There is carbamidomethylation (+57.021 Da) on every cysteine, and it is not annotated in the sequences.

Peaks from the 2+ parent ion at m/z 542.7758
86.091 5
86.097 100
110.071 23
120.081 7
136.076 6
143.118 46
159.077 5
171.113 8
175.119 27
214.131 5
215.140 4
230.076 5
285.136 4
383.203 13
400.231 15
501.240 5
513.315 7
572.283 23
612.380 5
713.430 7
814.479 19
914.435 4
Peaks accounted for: 175.119 = y1 +R, 572.283 = y4 +AYY, 914.435 = y7 +DNI, 171.113 = b2 +GI, 143.118 = a2, 230.076 = int. DN, 86.097 = imm L/I, 136.076 = imm Y
Call: GIDNIAYYR
Reliability: 0.99
Modified residues: none
Formula: C49H73N13O15
Mass error: +2.0 ppm
Share of listed intensity explained: 64%
Probably co-isolated: TGITTVIPGAR (2+), giving 159.077 = b2, 400.231 = y4, 513.315 = y5, 612.380 = y6, 713.430 = y7, 814.479 = y8

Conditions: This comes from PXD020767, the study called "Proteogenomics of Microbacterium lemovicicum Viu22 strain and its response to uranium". Sample origin: Microbacterium sp. LEw-1055. Sample conditions: strain: Viu22. Proteins were subjected to digestion with trypsin. Measurements were performed with Q Exactive HF as the instrument.